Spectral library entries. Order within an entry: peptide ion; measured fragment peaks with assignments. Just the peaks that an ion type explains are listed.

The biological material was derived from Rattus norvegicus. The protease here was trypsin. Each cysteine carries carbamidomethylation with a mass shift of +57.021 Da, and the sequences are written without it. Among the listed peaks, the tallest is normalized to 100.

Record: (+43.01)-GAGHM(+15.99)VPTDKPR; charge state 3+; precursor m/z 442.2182
101.035 15 b1
110.072 100 immonium H
112.087 10 immonium R-NH3
158.092 13 y1-NH3
172.072 7 b2
175.119 65 y1
255.145 13 y2-NH3
272.171 27 y2
342.123 6 int. GHM(+15.99)
357.199 11 y6^2+
400.266 30 y3
513.188 9 b5
515.294 17 y4
616.339 12 y5
713.394 19 y6
Confidence: probable